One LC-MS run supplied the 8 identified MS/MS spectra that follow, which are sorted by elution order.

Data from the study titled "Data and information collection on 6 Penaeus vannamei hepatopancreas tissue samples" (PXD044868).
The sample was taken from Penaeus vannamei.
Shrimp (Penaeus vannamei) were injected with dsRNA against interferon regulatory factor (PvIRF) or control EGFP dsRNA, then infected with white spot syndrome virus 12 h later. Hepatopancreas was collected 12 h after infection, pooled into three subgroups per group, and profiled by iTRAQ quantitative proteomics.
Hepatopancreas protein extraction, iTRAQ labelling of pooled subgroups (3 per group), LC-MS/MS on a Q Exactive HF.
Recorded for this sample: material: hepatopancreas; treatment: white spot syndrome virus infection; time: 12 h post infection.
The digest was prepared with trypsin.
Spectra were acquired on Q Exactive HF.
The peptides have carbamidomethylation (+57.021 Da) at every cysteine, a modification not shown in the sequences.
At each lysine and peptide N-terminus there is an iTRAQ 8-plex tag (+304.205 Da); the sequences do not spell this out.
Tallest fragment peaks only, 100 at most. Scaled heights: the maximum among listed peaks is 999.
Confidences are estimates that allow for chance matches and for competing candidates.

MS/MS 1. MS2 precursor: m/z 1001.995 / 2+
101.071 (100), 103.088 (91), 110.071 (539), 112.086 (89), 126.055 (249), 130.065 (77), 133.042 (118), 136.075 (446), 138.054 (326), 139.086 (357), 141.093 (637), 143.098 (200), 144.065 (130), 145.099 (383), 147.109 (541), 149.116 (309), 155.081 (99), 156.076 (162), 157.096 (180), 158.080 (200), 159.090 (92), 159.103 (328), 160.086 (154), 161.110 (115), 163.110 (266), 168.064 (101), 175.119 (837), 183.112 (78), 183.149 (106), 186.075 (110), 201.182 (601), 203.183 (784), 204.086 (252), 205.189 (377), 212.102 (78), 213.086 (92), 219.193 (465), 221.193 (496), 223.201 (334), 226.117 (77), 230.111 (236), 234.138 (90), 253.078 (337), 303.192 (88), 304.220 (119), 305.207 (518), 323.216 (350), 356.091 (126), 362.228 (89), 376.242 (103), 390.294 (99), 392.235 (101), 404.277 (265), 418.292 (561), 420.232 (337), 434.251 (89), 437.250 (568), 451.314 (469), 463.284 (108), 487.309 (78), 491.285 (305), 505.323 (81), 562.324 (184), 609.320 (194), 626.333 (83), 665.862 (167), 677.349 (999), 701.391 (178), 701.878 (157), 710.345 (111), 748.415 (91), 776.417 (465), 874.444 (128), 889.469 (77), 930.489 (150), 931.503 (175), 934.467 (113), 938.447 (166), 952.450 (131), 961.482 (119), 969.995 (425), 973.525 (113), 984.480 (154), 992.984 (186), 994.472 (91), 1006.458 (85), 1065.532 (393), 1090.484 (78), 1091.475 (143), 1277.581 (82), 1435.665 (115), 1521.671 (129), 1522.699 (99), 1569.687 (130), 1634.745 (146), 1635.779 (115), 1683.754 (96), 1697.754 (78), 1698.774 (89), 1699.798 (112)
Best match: LSGM[+15.9949]NDLNQGTDYVR 0.99
Modified residues: oxidation on M4 | Formula: C76[13C]7H135N24[15N]O30S
Peak labels:
175.119  y1
437.250  y3
418.292  b1
136.075  imm. Y
969.995  precursor-CH4SO++
1065.532  y9
420.232  y3-NH3
992.984  precursor-H2O++
938.447  b6
952.450  y8
710.345  y6
101.071  imm. Q
112.086  imm. R-NH3
1277.581  y11-NH3
505.323  b2
487.309  b2-H2O

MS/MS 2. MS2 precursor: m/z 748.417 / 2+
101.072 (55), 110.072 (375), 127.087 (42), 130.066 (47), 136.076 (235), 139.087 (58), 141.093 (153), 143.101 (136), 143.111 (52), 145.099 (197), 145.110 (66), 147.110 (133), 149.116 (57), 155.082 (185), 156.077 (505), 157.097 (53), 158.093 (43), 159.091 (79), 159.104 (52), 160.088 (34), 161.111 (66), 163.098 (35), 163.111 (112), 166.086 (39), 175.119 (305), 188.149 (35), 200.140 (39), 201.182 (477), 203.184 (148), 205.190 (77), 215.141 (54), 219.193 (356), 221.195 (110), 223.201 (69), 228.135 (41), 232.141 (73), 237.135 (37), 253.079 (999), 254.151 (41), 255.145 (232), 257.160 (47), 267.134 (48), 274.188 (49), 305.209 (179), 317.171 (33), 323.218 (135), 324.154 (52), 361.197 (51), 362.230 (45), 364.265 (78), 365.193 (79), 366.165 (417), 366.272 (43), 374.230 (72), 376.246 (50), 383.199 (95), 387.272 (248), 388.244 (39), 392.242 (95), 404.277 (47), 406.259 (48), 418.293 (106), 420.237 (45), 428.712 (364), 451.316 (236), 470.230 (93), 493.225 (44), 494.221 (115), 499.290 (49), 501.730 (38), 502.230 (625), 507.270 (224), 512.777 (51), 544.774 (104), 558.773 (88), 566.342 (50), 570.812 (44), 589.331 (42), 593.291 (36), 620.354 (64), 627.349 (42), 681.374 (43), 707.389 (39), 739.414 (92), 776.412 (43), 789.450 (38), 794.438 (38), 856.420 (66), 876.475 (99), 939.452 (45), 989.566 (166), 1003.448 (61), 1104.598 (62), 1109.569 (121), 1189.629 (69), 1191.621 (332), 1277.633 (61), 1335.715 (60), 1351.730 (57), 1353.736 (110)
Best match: SDISSISDIVR 0.90
Modified residues: only the fixed ones | Formula: C56[13C]7H110N17[15N]O23
Peak labels:
175.119  y1
387.272  y3
507.270  b2
989.566  y9
1109.569  b8
876.475  y8
392.242  b1
739.414  precursor-H2O++
620.354  b3
1104.598  y10
274.188  y2
257.160  y2-NH3
776.412  b5-H2O
158.093  y1-NH3
589.331  y5
707.389  b4
789.450  y7

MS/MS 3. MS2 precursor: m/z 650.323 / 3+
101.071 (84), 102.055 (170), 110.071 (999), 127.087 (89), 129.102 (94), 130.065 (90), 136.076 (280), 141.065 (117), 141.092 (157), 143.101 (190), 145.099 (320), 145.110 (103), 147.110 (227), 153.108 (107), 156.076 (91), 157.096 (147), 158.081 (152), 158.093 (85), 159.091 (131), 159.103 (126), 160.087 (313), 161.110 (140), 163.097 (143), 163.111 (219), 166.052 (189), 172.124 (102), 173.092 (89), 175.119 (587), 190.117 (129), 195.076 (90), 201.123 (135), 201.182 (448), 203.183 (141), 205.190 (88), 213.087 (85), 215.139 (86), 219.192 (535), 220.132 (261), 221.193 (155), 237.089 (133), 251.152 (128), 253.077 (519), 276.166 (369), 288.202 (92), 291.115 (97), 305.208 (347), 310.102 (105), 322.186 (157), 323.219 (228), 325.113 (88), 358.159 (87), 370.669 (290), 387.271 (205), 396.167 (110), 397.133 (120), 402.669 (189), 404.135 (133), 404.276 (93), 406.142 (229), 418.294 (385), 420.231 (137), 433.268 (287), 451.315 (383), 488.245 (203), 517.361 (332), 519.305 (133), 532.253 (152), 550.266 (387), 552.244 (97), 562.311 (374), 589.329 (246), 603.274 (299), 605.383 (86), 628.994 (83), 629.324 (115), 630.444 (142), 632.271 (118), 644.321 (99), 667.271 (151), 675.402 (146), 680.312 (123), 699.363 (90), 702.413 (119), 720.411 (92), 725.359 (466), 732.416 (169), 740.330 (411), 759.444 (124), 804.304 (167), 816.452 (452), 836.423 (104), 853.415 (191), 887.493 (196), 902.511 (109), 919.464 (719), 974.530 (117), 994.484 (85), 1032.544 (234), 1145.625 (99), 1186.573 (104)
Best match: QELEDILHDM[+15.9949]ETR 0.99
Modified residues: oxidation on M10 | Formula: C74[13C]7H133N22[15N]O30S
Peak labels:
110.071  imm. H
919.464  b5
175.119  y1
740.330  y6-CH4SO
562.311  b2
276.166  y2
603.274  y5-CH4SO
370.669  y6-CH4SO++
433.268  b1
1032.544  b6
488.245  y4-CH4SO
853.415  y7-CH4SO
402.669  y6++
102.055  imm. E
667.271  y5
675.402  b3
629.324  precursor-CH4SO+++ M+1
1145.625  b7
644.321  precursor-H2O+++
552.244  y4
699.363  b9++
358.159  internal LED
158.093  y1-NH3
101.071  imm. Q
628.994  precursor-CH4SO+++

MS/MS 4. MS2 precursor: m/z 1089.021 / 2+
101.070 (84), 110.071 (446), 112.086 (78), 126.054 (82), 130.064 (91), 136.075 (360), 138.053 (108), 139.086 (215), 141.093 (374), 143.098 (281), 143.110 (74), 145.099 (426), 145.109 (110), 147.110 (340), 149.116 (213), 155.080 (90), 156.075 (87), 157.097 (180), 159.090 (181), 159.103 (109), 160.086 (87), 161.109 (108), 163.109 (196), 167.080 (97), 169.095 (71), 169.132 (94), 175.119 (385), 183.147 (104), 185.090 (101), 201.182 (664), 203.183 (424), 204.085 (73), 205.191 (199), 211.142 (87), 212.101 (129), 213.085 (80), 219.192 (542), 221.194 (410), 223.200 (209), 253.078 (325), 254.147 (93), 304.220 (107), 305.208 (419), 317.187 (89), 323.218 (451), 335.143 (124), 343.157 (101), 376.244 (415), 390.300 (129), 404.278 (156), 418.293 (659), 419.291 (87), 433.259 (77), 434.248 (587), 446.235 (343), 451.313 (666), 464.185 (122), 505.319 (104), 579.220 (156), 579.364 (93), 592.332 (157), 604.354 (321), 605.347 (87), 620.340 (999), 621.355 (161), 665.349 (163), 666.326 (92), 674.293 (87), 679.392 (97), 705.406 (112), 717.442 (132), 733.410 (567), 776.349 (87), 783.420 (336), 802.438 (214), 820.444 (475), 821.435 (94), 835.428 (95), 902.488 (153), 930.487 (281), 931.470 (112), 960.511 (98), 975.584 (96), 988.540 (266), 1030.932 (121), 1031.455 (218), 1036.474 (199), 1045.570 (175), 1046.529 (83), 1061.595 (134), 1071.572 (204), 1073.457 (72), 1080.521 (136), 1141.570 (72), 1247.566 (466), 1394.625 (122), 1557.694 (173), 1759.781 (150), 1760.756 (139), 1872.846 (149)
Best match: LSDYFPNPYTNDEAAR 0.99
Modified residues: only the fixed ones | Formula: C90[13C]7H141N24[15N]O32
Peak labels:
418.293  b1
1247.566  y11
175.119  y1
136.075  imm. Y
446.235  y4
783.420  b4
930.487  b5
1036.474  y9
1557.694  y13
902.488  a5
1759.781  y15
1080.521  precursor-NH3++
390.300  a1
1394.625  y12
505.319  b2
317.187  y3
776.349  y7
112.086  imm. R-NH3
1141.570  b7

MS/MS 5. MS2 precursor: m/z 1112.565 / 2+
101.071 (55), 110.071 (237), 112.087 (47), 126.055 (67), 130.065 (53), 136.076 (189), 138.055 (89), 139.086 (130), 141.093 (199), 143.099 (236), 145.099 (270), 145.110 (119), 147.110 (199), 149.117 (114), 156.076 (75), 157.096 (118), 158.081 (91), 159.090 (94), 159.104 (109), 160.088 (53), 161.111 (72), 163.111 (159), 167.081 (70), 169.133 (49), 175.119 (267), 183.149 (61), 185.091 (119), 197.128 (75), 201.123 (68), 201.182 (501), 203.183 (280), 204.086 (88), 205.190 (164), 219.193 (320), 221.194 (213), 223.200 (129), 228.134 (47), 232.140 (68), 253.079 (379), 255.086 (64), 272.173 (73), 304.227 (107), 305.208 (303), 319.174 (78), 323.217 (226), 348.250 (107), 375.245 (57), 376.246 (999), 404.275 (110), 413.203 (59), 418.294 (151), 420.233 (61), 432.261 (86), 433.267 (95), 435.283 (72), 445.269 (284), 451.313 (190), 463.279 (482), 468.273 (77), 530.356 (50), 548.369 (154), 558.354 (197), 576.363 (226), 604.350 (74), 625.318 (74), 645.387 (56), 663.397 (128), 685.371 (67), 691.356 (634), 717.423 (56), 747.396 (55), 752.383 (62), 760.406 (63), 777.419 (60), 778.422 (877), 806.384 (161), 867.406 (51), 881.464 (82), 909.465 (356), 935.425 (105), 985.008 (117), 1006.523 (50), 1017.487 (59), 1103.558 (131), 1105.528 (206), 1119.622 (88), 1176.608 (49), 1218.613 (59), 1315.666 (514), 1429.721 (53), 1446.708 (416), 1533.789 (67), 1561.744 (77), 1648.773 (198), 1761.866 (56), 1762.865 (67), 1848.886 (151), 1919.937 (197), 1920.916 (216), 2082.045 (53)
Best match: ASISDMPIGIEDMQLSGR 0.99
Modified residues: only the fixed ones | Formula: C86[13C]7H158N25[15N]O32S2
Peak labels:
376.246  b1
778.422  b5
691.356  y6
1315.666  y12
463.279  b2
1446.708  y13
909.465  b6
445.269  b2-H2O
175.119  y1
576.363  b3
1105.528  y10
1648.773  y15
558.354  b3-H2O
806.384  y7
548.369  a3
1848.886  y17
1103.558  precursor-H2O++
663.397  b4
348.250  a1
935.425  y8
1119.622  b8
432.261  y4
319.174  y3
1561.744  y14
625.318  internal PIGIED
435.283  a2
201.123  internal SI
232.140  y2
1533.789  b12
1762.865  y16 M+1
760.406  b5-H2O
1218.613  y11
1761.866  y16
645.387  b4-H2O
101.071  imm. Q
1006.523  b7
1176.608  b9
112.087  imm. R-NH3

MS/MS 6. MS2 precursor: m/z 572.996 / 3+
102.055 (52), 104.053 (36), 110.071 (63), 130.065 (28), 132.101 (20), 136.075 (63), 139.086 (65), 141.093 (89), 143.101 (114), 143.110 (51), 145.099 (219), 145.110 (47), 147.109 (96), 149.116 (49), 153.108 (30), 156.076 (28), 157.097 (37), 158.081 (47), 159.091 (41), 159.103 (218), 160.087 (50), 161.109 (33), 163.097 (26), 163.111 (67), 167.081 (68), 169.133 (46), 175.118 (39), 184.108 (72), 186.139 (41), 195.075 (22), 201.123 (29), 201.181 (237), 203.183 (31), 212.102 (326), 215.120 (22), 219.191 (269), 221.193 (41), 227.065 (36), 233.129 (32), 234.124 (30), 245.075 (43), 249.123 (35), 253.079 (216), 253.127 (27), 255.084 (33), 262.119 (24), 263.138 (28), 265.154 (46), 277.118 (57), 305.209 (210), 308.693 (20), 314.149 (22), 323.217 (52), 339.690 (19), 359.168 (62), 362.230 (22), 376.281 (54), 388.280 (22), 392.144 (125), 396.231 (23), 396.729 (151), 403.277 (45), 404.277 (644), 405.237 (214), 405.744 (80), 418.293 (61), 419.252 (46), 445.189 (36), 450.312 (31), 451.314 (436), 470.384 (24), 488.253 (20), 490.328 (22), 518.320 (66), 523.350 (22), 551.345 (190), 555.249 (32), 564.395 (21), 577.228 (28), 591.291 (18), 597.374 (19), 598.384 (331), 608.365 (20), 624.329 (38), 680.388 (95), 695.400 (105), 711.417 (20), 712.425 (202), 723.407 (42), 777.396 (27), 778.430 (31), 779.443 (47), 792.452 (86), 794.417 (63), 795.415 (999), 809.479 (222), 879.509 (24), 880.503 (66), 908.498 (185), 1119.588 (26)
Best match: VFEDLPNFK 0.99
Modified residues: only the fixed ones | Formula: C67[13C]14H125N17[15N]2O21
Peak labels:
795.415  b4
404.277  b1
451.314  y1
598.384  y2
212.102  internal PN
809.479  y4
305.209  cleaved tag
712.425  y3
551.345  b2
908.498  b5
396.729  y4-NH3++
392.144  internal FED
695.400  y3-NH3
680.388  b3
792.452  y4-NH3
184.108  internal PN-CO
880.503  a5
359.168  internal PNF
277.118  internal FE
376.281  a1
102.055  imm. E
245.075  internal ED
227.065  internal ED-H2O
249.123  internal FE-CO
234.124  internal NF-CO
777.396  b4-H2O
1119.588  b7
262.119  internal NF
523.350  a2

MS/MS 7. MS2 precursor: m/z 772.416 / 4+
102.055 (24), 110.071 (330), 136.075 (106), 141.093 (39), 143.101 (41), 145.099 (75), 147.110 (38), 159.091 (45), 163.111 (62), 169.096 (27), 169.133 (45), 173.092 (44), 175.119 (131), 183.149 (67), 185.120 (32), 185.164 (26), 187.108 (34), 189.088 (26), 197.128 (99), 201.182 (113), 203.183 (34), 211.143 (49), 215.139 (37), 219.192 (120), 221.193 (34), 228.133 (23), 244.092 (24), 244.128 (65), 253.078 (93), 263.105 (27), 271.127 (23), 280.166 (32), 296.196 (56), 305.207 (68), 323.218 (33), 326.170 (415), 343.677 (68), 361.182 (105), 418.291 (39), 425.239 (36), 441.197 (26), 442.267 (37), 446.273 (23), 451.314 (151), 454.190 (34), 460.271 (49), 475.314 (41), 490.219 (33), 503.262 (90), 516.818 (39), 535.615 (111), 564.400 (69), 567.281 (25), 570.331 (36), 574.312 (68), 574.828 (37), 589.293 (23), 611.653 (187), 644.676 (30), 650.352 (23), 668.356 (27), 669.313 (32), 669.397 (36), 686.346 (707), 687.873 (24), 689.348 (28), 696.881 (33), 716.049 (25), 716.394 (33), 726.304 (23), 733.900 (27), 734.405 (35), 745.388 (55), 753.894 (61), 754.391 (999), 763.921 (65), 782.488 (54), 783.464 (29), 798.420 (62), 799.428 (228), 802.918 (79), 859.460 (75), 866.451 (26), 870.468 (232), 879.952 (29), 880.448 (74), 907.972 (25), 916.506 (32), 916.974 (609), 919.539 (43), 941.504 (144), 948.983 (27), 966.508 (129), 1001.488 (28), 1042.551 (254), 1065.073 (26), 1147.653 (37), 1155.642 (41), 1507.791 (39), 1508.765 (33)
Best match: HQVLHLDSTGDPLDVITAAIPVEGER 0.99
Modified residues: only the fixed ones | Formula: C128[13C]7H220N37[15N]O44
Peak labels:
754.391  b11++
686.346  y6
916.974  b14++
326.170  internal DPL
110.071  imm. H
1042.551  y10
870.468  y8
799.428  y7
611.653  b14+++
941.504  y9
175.119  y1
966.508  b15++
535.615  b12+++
361.182  y3
197.128  internal PV
503.262  b11+++
802.918  b12++
859.460  b13++
343.677  y6++
183.149  internal PL-CO
244.128  internal TAA
745.388  b11-H2O++
782.488  b4
211.143  internal PL
460.271  b5++
169.133  internal PV-CO
173.092  internal TA
919.539  b5
1155.642  y11
516.818  b6++
1507.791  b11
215.139  internal IT
442.267  b1
1147.653  b7
669.397  b3
570.331  b2
425.239  internal PLDV
696.881  b10++
490.219  y4
669.313  y6-NH3
644.676  b15+++
1065.073  b17-NH3++
189.088  internal ST
441.197  internal DPLD
716.049  b17+++
907.972  b14-H2O++
687.873  b10-H2O++
102.055  imm. E
589.293  y5
228.133  internal QV

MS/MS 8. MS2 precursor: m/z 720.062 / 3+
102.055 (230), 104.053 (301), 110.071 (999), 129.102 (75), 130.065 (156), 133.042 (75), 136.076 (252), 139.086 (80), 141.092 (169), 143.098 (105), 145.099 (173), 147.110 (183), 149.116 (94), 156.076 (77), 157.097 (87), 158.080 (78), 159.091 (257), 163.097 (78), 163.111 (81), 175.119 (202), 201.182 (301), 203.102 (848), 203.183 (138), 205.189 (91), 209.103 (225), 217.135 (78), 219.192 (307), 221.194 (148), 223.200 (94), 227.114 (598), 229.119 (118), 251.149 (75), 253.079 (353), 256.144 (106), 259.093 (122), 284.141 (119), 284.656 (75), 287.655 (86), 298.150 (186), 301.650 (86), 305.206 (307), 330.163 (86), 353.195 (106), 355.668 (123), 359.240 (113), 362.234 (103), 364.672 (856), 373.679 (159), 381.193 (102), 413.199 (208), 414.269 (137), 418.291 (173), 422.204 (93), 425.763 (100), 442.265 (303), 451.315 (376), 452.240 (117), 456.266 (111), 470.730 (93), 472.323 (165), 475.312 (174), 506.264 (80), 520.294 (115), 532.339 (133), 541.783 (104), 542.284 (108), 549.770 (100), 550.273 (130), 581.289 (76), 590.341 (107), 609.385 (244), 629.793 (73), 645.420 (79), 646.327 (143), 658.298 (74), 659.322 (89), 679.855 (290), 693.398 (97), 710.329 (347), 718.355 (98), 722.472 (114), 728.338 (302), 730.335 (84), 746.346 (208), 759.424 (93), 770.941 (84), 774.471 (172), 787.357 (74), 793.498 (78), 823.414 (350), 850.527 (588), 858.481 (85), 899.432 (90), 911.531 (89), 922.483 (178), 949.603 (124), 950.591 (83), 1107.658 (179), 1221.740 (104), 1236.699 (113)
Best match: M[+15.9949]EEIVEGTVGALHILAR 0.99
Modified residues: oxidation on M1 | Formula: C87[13C]7H160N25[15N]O29S
Peak labels:
110.071  imm. H
850.527  y8
823.414  b4
710.329  b3
104.053  imm. M
609.385  y5
102.055  imm. E
175.119  y1
1107.658  y11
922.483  b5
472.323  y4
949.603  y9
452.240  b1
722.472  y6
359.240  y3
1236.699  y12
425.763  y8++
858.481  b5-CH4SO
793.498  y7
581.289  b2